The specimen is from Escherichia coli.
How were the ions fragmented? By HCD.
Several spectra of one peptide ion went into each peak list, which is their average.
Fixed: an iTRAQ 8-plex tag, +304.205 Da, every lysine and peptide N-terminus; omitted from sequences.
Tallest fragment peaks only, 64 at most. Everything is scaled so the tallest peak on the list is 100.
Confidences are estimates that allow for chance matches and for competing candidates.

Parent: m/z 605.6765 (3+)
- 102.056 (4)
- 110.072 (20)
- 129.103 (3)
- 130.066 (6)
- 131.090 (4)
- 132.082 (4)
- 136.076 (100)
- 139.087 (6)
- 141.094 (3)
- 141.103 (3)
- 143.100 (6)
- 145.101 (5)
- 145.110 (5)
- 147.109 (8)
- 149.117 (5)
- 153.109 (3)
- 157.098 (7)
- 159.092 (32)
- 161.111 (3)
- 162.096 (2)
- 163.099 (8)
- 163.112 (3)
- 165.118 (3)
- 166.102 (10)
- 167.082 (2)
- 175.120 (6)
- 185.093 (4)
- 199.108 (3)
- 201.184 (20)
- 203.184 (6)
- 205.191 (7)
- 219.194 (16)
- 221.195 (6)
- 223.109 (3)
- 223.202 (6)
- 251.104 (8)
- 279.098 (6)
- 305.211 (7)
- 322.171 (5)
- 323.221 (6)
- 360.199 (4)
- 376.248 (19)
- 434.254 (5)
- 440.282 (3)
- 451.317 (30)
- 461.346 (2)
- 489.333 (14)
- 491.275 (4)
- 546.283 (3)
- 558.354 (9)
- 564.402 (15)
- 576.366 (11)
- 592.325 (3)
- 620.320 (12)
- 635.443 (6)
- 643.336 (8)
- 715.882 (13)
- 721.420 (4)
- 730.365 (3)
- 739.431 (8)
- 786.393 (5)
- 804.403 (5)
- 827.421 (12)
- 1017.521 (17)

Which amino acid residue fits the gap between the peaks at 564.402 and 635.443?
A residue mass of 71.037, that of alanine (A), matches the observed gap of 71.041.

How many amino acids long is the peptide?
10 residues long.

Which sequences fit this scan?
- AISYYDYALK: firm, 99%

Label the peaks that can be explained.
Imm-Y 136.076, internal-SY-CO 223.109, internal-SY 251.104, internal-YD 279.098, tag ion 305.211, b1 376.248, y1 451.317, b2 489.333, b3-H2O 558.354, y2 564.402, b3 576.366, y3 635.443, b4-H2O 721.420, b4 739.431, b6 1017.521

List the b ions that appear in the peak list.
b1, b2, b3, b4 and b6.

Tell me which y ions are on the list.
y1, y2 and y3.

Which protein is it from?
Protease 4 (sppA, P08395), residues 310 to 319.

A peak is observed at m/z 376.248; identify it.
The ion b1 accounts for m/z 376.248: the first residue (A), charge 1+.